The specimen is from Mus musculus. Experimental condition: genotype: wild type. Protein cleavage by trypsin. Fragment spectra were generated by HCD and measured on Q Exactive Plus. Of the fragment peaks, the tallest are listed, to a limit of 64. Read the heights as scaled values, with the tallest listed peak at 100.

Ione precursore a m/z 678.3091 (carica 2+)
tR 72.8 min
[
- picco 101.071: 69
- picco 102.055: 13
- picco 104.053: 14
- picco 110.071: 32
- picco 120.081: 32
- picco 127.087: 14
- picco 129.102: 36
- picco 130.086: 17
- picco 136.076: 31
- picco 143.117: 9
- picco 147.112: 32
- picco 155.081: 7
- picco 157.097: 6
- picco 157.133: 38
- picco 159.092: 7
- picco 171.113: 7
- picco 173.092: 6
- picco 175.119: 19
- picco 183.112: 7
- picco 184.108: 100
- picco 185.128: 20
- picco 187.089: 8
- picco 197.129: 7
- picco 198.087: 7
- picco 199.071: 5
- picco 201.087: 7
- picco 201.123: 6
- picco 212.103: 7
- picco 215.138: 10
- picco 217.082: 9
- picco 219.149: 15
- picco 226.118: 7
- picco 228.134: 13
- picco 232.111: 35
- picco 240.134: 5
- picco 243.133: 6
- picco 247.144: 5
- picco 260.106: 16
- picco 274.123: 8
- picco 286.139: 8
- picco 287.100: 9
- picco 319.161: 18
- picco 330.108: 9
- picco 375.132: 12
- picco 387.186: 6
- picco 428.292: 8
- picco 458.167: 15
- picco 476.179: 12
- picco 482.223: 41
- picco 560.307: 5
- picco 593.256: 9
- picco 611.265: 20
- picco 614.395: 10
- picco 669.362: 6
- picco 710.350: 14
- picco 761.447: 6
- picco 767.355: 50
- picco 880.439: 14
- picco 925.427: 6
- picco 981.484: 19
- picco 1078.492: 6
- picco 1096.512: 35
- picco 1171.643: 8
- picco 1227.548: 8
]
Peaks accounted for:
101.071: a1
102.055: E immonium
104.053: M immonium
129.102: y1-H2O
130.086: y1-NH3
136.076: Y immonium
143.117: internal LG-CO
147.112: y1
157.097: internal GV
171.113: internal LG
197.129: internal TL-H2O
199.071: internal DT-H2O
215.138: internal TL
217.082: internal DT
232.111: a2
260.106: b2
286.139: internal GVE
319.161: y3
375.132: b3
387.186: internal DTLG
458.167: b4-H2O
476.179: b4
482.223: y4
593.256: y5-H2O
611.265: y5
767.355: y7
880.439: y8
981.484: y9
1096.512: y10
1227.548: y11
Assignment: [Carbamidomethyl]-AMDTLGVEYGDK (70%); else AM[Carbamidomethyl]DTLGVEYGDK (5%); else other (25%)
The fragments leave the site open.
Measured neutral mass: 1354.604 Da